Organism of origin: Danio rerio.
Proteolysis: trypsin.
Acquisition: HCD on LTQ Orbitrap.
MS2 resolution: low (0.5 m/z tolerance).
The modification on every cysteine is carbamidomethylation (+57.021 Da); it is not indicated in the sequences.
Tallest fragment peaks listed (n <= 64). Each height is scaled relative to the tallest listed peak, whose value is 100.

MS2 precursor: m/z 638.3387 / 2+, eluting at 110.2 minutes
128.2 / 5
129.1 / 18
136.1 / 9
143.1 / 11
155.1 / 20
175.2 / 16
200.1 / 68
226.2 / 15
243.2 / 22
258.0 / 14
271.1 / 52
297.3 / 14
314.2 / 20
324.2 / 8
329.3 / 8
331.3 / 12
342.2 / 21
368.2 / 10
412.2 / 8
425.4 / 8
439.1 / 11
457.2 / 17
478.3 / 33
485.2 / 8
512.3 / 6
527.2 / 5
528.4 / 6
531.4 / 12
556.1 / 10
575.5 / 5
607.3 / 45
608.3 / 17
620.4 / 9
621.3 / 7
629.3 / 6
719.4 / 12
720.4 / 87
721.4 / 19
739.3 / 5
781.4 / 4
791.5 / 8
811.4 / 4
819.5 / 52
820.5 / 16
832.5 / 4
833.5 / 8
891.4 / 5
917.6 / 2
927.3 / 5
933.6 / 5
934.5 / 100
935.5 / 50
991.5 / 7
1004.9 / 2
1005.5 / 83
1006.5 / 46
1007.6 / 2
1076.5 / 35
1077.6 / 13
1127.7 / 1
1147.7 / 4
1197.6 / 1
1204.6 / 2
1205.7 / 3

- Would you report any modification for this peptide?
  Modifications to report: none.

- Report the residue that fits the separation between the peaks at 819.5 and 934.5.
  That is a gap of 115.0, so it matches aspartate (D) (residue mass 115.0).

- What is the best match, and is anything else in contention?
  AGAAADVIEFGVR
Confidence: secure, 99%
Competing matches: none

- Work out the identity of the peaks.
  y8 = 934.5; y6 = 720.4; y9 = 1005.5; b3 = 200.1; y7 = 819.5; b4 = 271.1; y8 M+1 = 935.5; y9 M+1 = 1006.5; y5 = 607.3; y10 = 1076.5; y4 = 478.3; a4 = 243.2; b5 = 342.2; a5 or y3-NH3 = 314.2; y6 M+1 = 721.4; b2 = 129.1; b6 = 457.2; y5 M+1 = 608.3; y1 = 175.2; y7 M+1 = 820.5; y10 M+1 = 1077.6; y3 = 331.3; b6-H2O = 439.1; b7 = 556.1; b5-H2O = 324.2; parent-H2O^2 = 629.3; a7 = 528.4; b10-H2O = 927.3; y11 = 1147.7; b9-NH3 = 781.4; y12 = 1204.6

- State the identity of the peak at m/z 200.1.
  That peak, m/z 200.1, is b3: the first 3 residues (AGA), charge 1+.

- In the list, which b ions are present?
  b2, b3, b4, b5, b6 and b7.

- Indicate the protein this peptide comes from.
  Vitellogenin 1 (vtg1, Q1LWN2), residues 671 to 683 (shared; other genes: 3).

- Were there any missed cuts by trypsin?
  Zero missed sites.